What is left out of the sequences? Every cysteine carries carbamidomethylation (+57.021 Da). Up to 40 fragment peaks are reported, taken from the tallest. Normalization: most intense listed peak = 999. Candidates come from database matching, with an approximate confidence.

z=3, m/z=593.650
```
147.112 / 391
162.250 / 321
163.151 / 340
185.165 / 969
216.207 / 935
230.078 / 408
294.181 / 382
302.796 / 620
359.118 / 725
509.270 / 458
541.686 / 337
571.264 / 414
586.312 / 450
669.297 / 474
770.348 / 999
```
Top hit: VLDNEIILVTCGSAFK
ID confidence: fairly high
Modifications: only the fixed ones | Molecular formula: C79H131N19O25S | Theoretical neutral mass: 1777.9284 Da | Explained intensity: 63% | Bonds covered: 6 of 15 | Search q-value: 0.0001 | From protein: Elongation factor G (fusA, B4EYV7) | Organism: Proteus mirabilis | Measured neutral mass: 1777.928 Da | Order taken from the database: V1-E5, I6-V9, G12-A14
Identified fragments: y1 at 147.11; y2 at 294.18; y5 at 509.27; y6 at 669.30; y7 at 770.35; b5 at 571.26; a2 at 185.17; int DN at 230.08; int DNE at 359.12

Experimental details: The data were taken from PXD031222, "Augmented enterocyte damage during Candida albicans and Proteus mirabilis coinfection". Organisms in this study: Candida albicans and Proteus mirabilis HI4320. Proteins were subjected to digestion with trypsin. The measurements were made on Q Exactive HF.